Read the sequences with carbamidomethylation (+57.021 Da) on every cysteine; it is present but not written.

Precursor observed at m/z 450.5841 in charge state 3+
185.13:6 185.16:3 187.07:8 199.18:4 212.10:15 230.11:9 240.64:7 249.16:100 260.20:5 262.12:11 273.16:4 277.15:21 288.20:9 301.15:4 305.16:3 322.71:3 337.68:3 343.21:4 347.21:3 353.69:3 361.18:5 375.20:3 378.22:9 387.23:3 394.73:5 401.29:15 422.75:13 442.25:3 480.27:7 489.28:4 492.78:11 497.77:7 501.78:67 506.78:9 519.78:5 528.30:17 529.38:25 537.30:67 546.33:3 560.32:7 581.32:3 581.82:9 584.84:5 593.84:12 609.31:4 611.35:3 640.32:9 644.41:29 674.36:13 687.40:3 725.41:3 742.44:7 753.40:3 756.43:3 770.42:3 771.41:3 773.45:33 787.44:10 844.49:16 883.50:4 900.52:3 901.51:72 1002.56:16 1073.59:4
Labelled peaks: 185.13: internal LA | 212.10: internal ATG-18 | 230.11: internal ATG | 249.16: a2 | 277.15: b2 | 288.20: y2 | 301.15: internal ATGA | 322.71: y5^2 | 378.22: y6-18^2 | 387.23: y6^2 | 401.29: y3 | 422.75: y7^2 | 442.25: y8-18^2 | 492.78: y9-18^2 | 501.78: y9^2 | 528.30: y10-18^2 | 529.38: y4 | 537.30: y10^2 | 584.84: y11-18^2 | 593.84: y11^2 | 644.41: y5 | 773.45: y6 | 844.49: y7 | 883.50: y8-18 | 901.51: y8 | 1002.56: y9 | 1073.59: y10
Top candidate: YLATGAEDKLIR, probability 99%
Modifications: none
Chemical formula: C60H100N16O19
Calculated mass: 1348.7351 Da
Bond coverage: 10 of 11
Source protein: Putative transcriptional repressor protein (CTHT_0070220, G0SHJ3)
Location: 374-385
Protein's organism: Chaetomium thermophilum
Probable co-eluting peptide: GEGGFLLNAKGER (3+), giving 187.07: b2 | 361.18: y3 | 489.28: y4 | 560.32: y5 | 674.36: y6 | 787.44: y7 | 900.52: y8

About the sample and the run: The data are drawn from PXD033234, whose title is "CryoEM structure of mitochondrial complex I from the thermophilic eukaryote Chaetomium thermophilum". Sample origin: Thermochaetoides thermophila. Proteins were subjected to digestion with trypsin. The mass spectrometer used was Orbitrap Fusion Lumos, with HCD as the fragmentation method.